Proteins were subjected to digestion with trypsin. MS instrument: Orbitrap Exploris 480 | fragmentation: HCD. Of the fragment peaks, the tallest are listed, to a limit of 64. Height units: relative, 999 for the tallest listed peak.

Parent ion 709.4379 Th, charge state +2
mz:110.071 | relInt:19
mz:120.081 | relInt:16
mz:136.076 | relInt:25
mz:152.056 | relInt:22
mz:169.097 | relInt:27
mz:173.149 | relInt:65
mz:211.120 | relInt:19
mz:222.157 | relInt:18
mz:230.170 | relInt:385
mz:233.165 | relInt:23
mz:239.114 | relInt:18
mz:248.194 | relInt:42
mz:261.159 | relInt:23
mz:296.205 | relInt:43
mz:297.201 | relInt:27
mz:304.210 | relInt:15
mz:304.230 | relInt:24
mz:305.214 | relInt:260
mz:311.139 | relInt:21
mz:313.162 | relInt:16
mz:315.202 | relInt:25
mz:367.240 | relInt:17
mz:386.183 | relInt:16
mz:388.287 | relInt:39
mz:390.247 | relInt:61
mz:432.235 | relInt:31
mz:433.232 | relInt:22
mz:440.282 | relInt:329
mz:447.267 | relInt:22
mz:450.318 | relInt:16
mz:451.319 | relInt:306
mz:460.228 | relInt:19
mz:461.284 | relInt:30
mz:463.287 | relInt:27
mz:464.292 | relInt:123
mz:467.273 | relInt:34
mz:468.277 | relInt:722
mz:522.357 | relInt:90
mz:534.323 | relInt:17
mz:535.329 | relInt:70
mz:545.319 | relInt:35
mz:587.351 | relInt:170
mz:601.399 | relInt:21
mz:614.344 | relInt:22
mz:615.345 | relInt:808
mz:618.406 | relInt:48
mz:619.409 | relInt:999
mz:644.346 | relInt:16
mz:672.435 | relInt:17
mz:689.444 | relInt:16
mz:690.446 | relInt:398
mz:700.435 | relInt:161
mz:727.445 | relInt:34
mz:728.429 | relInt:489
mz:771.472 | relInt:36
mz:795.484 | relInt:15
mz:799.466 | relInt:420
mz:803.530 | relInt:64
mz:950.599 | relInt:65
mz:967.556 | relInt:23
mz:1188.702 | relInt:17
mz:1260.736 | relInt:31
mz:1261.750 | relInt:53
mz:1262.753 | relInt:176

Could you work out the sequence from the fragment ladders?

The 2+ precursor ion, m/z 709.4379, has neutral mass 1416.861 Da.

y-ion series, C-terminus onward, starting at 19.018 (water plus a proton):
y1 451.319: +432.301 = K(+304.21)
y2 522.357: +71.038 = A
y3 619.409: +97.052 = P
y4 690.446: +71.037 = A
y5 803.530: +113.084 = L/I
y6 950.599: +147.069 = F
From: last y ion; to: whole peptide (MH+); difference: 467.27 = Y with the terminal +304.21

From a start of one proton (1.007), the b ions read from the N-terminal end:
b1 468.277: +467.270 = Y with the terminal +304.21
b2 615.345: +147.068 = F
b3 728.429: +113.084 = L/I
b4 799.466: +71.037 = A
b6 967.556: +168.090 = a gap, perhaps A + P
MH+ minus water minus the last b ion: 432.30 = K(+304.21)

Match = [+304.2071]-YFIAPAK[+304.2071], mass (calc.) = 1416.863 Da. Caveat: nothing in these steps tells L from I.

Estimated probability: 0.99
Identified fragments:
ion	m/z
y3	619.409
b2	615.345
b1	468.277
b3	728.429
b4	799.466
y4	690.446
a1	440.282
y1	451.319
tag ion	305.214
a2	587.351
precursor-H2O++	700.435
y2	522.357
y6	950.599
y5	803.530
a4	771.472
int AP	169.097
immonium Y	136.076
int FI	261.159
b6	967.556
int FI-CO	233.165
y3-H2O	601.399
y4-H2O	672.435
immonium F	120.081